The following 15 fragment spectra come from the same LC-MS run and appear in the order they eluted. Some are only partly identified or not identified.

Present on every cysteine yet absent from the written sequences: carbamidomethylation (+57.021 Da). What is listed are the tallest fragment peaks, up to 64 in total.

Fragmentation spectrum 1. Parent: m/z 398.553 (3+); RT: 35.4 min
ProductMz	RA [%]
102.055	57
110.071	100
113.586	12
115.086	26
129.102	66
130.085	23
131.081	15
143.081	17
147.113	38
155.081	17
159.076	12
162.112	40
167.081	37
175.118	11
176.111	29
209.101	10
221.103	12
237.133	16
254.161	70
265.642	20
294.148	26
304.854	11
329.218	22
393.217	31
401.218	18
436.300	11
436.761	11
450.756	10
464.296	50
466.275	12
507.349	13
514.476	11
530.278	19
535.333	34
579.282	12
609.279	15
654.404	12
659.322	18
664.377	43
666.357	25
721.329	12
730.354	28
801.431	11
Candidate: RPPLAEHVM(+15.99)K
Certainty: confident, 99%
Fragment ions: imm. E at 102.06, imm. H at 110.07, y1-H2O at 129.10, y1-NH3 at 130.09, y1 at 147.11, b3++ at 176.11, b2-NH3 at 237.13, b2 at 254.16, y4++ at 265.64, y2 at 294.15, y3-CH4SO at 329.22, y3 at 393.22, b7++ at 401.22, a4 at 436.30, b8++ at 450.76, b4 at 464.30, y4-CH4SO at 466.28, y4 at 530.28, b5 at 535.33, y5 at 659.32, b6 at 664.38, y6-CH4SO at 666.36, y6 at 730.35, b7 at 801.43

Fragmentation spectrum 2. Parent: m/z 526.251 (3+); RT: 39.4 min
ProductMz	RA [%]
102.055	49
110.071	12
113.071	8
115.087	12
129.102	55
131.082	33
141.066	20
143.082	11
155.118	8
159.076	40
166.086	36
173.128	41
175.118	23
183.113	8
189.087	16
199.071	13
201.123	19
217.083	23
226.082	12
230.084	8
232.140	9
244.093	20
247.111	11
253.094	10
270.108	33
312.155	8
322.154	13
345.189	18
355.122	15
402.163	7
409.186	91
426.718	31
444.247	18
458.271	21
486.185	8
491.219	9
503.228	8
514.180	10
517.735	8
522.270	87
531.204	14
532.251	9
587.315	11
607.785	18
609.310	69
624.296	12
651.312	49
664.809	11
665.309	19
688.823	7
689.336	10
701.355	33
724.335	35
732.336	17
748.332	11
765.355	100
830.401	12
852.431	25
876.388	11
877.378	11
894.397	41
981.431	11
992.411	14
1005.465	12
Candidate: LSELENSDEEAGRK
Certainty: probable, 90%
Fragment ions: imm. E at 102.06, y1-H2O at 129.10, a2 at 173.13, b2-H2O at 183.11, b2 at 201.12, b3-H2O at 312.16, y6++ at 345.19, y9++ at 503.23, y11++ at 624.30, y12++ at 688.82, y13++ at 732.34, y9 at 1005.47
Another precursor seems to contribute: ASENELSM(+15.99)R [z=2] - b2 at 159.08, y1 at 175.12, y2 at 322.15, b4 at 402.16, y3 at 409.19, y4 at 522.27, b5 at 531.20, y5 at 651.31, y6 at 765.36, y7 at 894.40, y8 at 981.43

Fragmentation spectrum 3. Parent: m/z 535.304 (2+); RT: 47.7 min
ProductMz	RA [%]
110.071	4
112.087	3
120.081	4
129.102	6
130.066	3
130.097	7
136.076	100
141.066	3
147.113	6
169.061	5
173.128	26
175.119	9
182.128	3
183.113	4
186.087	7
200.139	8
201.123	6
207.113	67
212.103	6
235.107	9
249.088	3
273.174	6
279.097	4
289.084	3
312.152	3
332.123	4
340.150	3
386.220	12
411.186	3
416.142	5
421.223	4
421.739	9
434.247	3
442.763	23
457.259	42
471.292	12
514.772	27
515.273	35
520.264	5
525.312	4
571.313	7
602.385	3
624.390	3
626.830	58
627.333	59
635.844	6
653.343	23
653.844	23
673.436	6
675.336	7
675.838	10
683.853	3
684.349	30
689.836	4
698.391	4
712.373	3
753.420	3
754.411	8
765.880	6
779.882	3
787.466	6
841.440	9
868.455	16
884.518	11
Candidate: ANPNATAIAVK
Certainty: probable, 90%
Fragment ions: y1-H2O at 129.10, y1 at 147.11, b2-NH3 at 169.06, b2 at 186.09, y9-NH3++ at 434.25, y9++ at 442.76, y6 at 602.39, y8 at 787.47, y9 at 884.52

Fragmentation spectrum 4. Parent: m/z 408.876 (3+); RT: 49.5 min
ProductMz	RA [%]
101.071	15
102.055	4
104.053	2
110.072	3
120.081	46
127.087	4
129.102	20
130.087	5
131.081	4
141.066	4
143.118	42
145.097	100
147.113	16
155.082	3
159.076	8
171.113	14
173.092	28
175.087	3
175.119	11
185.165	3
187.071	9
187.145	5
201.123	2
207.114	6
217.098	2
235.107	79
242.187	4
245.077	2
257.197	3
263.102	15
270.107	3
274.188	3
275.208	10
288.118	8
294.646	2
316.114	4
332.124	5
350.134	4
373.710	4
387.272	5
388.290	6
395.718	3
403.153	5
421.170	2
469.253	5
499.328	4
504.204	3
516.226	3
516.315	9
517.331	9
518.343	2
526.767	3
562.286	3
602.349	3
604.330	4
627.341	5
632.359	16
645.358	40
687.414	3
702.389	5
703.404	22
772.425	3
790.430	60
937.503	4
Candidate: TADFSADELKK
Certainty: confident, 99%
Fragment ions: imm. E at 102.06, imm. F at 120.08, y1-H2O at 129.10, y1-NH3 at 130.09, int(SA-CO) at 131.08, int(SA-H2O) at 141.07, a2 at 145.10, y1 at 147.11, b2-H2O at 155.08, int(SA) at 159.08, b2 at 173.09, int(AD) at 187.07, int(FS-CO) at 207.11, int(FS-H2O) at 217.10, int(FS) at 235.11, int(LK) at 242.19, int(DE) at 245.08, y2-H2O at 257.20, int(DF) at 263.10, b3-H2O at 270.11, y2 at 275.21, b3 at 288.12, int(ADE) at 316.11, int(DFS-H2O) at 332.12, int(DFS) at 350.13, y3 at 388.29, y7++ at 395.72, int(ADFS) at 421.17, y8++ at 469.25, y4-H2O at 499.33, b5-H2O at 504.20, y4 at 517.33, y9++ at 526.77, y10++ at 562.29, y5 at 632.36, y6 at 703.40, y7-H2O at 772.43, y7 at 790.43, y8 at 937.50

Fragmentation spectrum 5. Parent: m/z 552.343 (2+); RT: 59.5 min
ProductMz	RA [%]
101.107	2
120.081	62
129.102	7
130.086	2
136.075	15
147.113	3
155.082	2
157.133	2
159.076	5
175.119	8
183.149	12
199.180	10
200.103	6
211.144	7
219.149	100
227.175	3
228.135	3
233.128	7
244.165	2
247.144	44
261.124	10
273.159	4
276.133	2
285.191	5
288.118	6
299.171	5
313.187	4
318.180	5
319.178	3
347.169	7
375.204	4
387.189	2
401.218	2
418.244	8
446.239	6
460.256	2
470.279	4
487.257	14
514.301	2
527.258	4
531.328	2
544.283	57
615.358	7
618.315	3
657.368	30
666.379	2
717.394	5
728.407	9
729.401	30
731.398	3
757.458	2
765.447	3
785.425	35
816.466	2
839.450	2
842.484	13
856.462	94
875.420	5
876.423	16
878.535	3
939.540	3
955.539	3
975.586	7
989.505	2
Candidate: KPLVTAFVTK
Certainty: probable, 90%
Fragment ions: a1 at 101.11, imm. F at 120.08, y1-H2O at 129.10, y1-NH3 at 130.09, y1 at 147.11, b9-H2O++ at 470.28, y6 at 666.38, b7 at 757.46, y7 at 765.45, y8 at 878.54, y9 at 975.59
Another precursor seems to contribute: FVAGAIGPTNR [z=2] - y1 at 175.12, b2 at 247.14, b3 at 318.18, b4 at 375.20, b5 at 446.24, y4 at 487.26, y5 at 544.28, y6 at 657.37, y7 at 728.41, y8 at 785.43, y9 at 856.46

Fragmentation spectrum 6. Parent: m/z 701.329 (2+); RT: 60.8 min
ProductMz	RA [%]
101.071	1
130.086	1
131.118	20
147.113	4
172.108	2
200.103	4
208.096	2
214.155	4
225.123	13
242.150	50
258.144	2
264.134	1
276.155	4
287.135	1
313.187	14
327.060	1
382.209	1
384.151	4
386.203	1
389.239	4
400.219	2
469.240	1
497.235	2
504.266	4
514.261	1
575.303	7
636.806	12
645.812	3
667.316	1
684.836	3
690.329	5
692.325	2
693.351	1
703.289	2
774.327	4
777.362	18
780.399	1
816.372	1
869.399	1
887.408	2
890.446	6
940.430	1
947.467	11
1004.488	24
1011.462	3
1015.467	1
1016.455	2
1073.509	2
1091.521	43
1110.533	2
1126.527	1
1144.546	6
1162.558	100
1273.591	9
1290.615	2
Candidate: QYVACLSGQGYR
Certainty: probable, 85%
Fragment ions: a1 at 101.07, a2 at 264.13, y9-H2O++ at 497.24, y6 at 667.32, precursor-H2O++ at 692.33, y7 at 780.40, y8 at 940.43, y9 at 1011.46, y10 at 1110.53, y11 at 1273.59

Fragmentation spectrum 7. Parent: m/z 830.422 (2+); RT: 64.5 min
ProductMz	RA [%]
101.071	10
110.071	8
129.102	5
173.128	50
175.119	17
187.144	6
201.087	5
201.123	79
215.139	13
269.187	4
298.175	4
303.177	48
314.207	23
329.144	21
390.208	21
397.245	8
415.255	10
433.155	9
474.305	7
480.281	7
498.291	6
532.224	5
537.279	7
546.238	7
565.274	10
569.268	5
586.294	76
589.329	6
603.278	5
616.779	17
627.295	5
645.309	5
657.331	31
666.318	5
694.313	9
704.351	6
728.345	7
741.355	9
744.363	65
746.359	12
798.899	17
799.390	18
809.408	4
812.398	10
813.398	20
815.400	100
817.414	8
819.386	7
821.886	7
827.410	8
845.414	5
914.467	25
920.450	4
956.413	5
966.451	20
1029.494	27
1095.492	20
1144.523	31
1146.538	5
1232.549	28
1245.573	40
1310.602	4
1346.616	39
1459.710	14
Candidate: TVLTTDDVASAPADQR
Certainty: probable, 90%
Fragment ions: imm. Q at 101.07, a2 at 173.13, y1 at 175.12, int(LT-CO) at 187.14, b2 at 201.12, int(LT) at 215.14, y2 at 303.18, b3 at 314.21, b4-H2O at 397.25, b4 at 415.26, int(TTDD) at 433.16, b5-H2O at 498.29, y5-NH3 at 569.27, y5 at 586.29, y6 at 657.33, b7-H2O at 728.35, y7 at 744.36, b7 at 746.36, y8 at 815.40, b8-H2O at 827.41, y9 at 914.47, y10 at 1029.49, y11 at 1144.52, y12 at 1245.57, y13 at 1346.62, y14 at 1459.71
Another precursor seems to contribute: AEQVHEFDDDSVLR [z=2] - b2 at 201.09, b3 at 329.14, y4 at 474.31, b5 at 565.27, y5 at 589.33, b6 at 694.31, y7 at 819.39, b8 at 956.41, y8 at 966.45, y9 at 1095.49, y10 at 1232.55

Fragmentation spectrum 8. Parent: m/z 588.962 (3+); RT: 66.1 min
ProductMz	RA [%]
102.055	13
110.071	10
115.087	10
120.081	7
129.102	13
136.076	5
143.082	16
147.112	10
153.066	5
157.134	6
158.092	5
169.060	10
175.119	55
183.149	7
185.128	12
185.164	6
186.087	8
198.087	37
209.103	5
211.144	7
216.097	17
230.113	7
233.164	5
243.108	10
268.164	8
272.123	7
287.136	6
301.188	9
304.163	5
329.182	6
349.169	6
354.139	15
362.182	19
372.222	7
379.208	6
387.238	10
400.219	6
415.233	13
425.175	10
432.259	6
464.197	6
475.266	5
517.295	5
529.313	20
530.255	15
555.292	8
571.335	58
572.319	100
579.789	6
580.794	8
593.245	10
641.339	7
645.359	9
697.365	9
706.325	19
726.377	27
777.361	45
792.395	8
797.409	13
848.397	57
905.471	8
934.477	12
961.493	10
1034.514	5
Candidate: EGGQAQFIHAPVPEER
Certainty: probable, 90%
Fragment ions: a1 at 102.06, imm. H at 110.07, imm. F at 120.08, y1-NH3 at 158.09, b2-H2O at 169.06, y1 at 175.12, a3 at 216.10, int(GGQ) at 243.11, int(APV) at 268.16, y2-NH3 at 287.14, y2 at 304.16, b4-H2O at 354.14, b5-H2O at 425.18, y4 at 530.26, y12++ at 697.37, y6 at 726.38, y7 at 797.41, y8 at 934.48

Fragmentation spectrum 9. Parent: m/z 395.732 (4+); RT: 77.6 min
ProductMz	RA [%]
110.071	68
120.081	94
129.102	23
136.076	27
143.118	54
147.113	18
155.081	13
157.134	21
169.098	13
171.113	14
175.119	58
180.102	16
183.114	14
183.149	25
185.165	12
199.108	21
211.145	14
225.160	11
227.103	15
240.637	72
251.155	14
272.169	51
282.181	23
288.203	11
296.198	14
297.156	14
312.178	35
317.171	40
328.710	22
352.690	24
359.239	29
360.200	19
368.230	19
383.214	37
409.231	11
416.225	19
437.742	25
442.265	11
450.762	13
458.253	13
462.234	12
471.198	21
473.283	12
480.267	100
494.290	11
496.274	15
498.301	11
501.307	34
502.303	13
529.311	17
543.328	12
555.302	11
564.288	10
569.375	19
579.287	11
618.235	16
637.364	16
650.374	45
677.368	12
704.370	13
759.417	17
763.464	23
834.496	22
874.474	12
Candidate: LPEGLVHAIGLPAHR
Certainty: confident, 99%
Fragment ions: imm. H at 110.07, y1 at 175.12, a2 at 183.15, b2 at 211.15, y4++ at 240.64, int(LPA) at 282.18, y2 at 312.18, y3 at 383.21, b8++ at 409.23, y4 at 480.27, b10++ at 494.29, int(PEGLV) at 496.27, y6 at 650.37, y7 at 763.46, y8 at 834.50

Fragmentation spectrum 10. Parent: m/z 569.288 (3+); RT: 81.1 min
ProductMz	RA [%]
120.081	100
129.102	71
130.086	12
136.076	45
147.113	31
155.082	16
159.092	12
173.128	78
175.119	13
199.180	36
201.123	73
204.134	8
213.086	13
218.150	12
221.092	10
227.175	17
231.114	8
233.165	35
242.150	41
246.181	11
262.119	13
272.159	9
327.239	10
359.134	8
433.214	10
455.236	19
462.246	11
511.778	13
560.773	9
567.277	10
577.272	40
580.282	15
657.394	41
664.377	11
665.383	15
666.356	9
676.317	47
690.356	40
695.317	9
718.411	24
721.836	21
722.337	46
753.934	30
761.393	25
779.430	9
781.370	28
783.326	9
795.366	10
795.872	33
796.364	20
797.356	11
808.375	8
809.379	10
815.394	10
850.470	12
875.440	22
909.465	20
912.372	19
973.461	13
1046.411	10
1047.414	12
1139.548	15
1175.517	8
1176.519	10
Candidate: AGLIPDPYFGRNEEK
Certainty: probable, 90%
Fragment ions: imm. F at 120.08, y1-H2O at 129.10, y1-NH3 at 130.09, imm. Y at 136.08, y1 at 147.11, b3 at 242.15, y11++ at 676.32, y9 at 1139.55

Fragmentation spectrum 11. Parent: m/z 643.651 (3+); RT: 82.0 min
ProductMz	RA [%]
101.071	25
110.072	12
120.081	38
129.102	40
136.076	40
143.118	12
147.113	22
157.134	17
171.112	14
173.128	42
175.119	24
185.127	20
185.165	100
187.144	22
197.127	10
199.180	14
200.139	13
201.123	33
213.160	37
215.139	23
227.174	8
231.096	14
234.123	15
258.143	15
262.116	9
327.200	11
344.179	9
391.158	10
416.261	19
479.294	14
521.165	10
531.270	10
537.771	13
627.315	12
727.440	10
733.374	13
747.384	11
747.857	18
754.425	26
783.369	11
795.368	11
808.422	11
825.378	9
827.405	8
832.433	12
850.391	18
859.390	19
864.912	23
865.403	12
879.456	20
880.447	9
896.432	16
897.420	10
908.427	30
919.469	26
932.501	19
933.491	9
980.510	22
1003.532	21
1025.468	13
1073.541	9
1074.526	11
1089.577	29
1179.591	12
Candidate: VIQDFM(+15.99)AQTGDVEFGKK
Certainty: probable, 90%
Fragment ions: imm. Q at 101.07, imm. F at 120.08, y1-H2O at 129.10, y1 at 147.11, a2 at 185.17, b2 at 213.16, int(QDF) at 391.16, y4 at 479.29, y15-NH3++ at 850.39, y8 at 879.46, y9 at 980.51, y11 at 1179.59

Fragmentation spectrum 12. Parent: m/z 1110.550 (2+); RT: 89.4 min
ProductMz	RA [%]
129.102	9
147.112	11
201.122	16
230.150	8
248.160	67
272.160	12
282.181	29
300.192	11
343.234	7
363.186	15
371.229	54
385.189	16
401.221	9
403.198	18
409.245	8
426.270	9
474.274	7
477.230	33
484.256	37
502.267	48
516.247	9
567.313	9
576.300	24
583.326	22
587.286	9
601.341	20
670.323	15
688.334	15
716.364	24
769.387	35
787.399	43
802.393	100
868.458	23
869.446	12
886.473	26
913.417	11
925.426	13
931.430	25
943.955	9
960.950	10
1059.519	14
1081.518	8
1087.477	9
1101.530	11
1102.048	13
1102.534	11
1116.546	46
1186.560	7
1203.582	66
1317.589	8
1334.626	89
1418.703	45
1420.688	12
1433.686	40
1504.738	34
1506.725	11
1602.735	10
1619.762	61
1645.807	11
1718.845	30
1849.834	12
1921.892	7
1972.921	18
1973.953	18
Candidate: VTVAMVDAVMSGKEPEVNDTK
Certainty: confident, 99%
Fragment ions: y1-H2O at 129.10, y1 at 147.11, b2 at 201.12, y2-H2O at 230.15, y2 at 248.16, int(TVA) at 272.16, b3-H2O at 282.18, b3 at 300.19, a4 at 343.23, y3 at 363.19, b4 at 371.23, int(VAMV) at 401.22, int(TVAM) at 403.20, a5 at 474.27, y4 at 477.23, b5-H2O at 484.26, b5 at 502.27, y5 at 576.30, b6-H2O at 583.33, b6 at 601.34, b7 at 716.36, b8-H2O at 769.39, b8 at 787.40, y7 at 802.39, b9-H2O at 868.46, b9 at 886.47, y8-H2O at 913.42, y17++ at 925.43, y8 at 931.43, y18++ at 960.95, y9 at 1059.52, precursor-H2O++ at 1101.53, precursor-NH3++ at 1102.05, y10 at 1116.55, y11-NH3 at 1186.56, y11 at 1203.58, y12-NH3 at 1317.59, y12 at 1334.63, b14 at 1418.70, y13 at 1433.69, y14 at 1504.74, y15-NH3 at 1602.74, y15 at 1619.76, y16 at 1718.85, y17 at 1849.83, b19 at 1972.92

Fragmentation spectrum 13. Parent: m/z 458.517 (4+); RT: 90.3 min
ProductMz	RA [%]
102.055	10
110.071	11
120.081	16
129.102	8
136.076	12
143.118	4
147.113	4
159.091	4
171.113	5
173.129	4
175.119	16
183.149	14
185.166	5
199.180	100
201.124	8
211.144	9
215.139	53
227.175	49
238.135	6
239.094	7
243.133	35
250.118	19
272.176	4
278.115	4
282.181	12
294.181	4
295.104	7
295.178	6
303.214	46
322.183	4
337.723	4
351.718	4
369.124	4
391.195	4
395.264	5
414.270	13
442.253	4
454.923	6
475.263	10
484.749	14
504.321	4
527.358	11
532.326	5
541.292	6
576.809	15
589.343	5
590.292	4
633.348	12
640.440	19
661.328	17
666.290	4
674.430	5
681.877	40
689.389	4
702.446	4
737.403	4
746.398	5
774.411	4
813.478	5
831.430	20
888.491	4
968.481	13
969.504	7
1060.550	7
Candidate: LLLEPLAIHGIADGDKR
Certainty: confident, 99%
Fragment ions: imm. E at 102.06, imm. H at 110.07, int(GI-CO) at 143.12, y4+++ at 159.09, int(GI) at 171.11, y1 at 175.12, int(PL-CO) at 183.15, a2 at 199.18, int(PL) at 211.14, int(LE-CO) at 215.14, b2 at 227.18, y4++ at 238.14, int(LE) at 243.13, int(PLA) at 282.18, y2 at 303.21, int(PLAI) at 395.26, y13+++ at 454.92, y4 at 475.26, y9++ at 484.75, int(PLAIH) at 532.33, y10++ at 541.29, y11++ at 576.81, int(PLAIHG) at 589.34, y5 at 590.29, y12++ at 633.35, y6 at 661.33, y13++ at 681.88, y14++ at 746.40, y7 at 774.41, y8 at 831.43, y9 at 968.48

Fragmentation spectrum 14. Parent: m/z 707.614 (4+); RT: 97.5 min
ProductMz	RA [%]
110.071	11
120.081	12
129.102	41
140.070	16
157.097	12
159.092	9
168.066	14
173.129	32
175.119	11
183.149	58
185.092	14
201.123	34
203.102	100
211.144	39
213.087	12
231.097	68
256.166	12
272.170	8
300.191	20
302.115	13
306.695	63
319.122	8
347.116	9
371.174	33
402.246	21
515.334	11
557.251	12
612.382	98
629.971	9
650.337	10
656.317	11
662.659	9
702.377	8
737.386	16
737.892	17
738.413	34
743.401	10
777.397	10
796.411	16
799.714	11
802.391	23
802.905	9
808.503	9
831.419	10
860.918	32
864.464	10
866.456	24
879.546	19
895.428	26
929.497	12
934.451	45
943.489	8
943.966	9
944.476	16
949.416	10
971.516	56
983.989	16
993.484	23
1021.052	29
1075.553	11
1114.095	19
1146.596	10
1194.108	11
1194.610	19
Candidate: TEPLCWVGSANHPIRDDAPVPLAVGR
Certainty: possible, 45%
Not ruled out: TEPLCWVGSANHPLRDDAPVPLAVGR - possible, 45%
These differ only by I and L, which have the same mass.
Fragment ions for the first candidate: imm. H at 110.07, int(VG-CO) at 129.10, int(VG) at 157.10, imm. W at 159.09, y1 at 175.12, int(PL-CO) at 183.15, a2 at 203.10, int(PL) at 211.14, b2-H2O at 213.09, b2 at 231.10, y6++ at 306.70, int(CW-CO) at 319.12, int(CW) at 347.12, int(PLC) at 371.17, y4 at 402.25, y5 at 515.33, int(PLCW) at 557.25, y6 at 612.38, y14++ at 738.41, y22+++ at 796.41, y8 at 808.50, y24+++ at 866.46, y9 at 879.55, y19++ at 971.52, y20++ at 1021.05, y21++ at 1114.10, y22++ at 1194.11, y22++ isotope at 1194.61

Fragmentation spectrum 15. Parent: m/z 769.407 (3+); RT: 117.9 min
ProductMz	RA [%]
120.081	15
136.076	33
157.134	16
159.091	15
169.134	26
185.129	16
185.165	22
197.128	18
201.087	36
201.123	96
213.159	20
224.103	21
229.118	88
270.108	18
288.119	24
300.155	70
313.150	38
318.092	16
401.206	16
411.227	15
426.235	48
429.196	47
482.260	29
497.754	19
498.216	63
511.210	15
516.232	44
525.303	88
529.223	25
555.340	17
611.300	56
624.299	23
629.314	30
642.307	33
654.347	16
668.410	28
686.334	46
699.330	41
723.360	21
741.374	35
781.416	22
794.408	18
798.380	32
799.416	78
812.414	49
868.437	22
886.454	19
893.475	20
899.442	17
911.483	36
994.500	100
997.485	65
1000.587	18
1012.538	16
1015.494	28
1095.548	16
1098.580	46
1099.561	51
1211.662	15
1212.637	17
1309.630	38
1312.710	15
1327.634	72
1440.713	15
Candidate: RADLVLLSDDLTPVSTWYGGK
Certainty: probable, 90%
Fragment ions: imm. Y at 136.08, imm. W at 159.09, y9++ at 497.75, b6 at 668.41, y7 at 798.38, y9 at 994.50, y10 at 1095.55, b10 at 1098.58, b11 at 1211.66, b12 at 1312.71

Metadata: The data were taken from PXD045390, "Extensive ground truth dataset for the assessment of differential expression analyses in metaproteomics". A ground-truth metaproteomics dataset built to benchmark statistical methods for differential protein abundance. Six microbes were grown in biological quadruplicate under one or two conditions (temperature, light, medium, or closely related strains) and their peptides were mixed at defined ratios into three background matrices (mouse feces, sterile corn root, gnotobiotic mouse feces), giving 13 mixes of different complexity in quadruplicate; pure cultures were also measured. Protein digestion was performed with trypsin. Spectra were recorded on Orbitrap Exploris 480 using HCD fragmentation.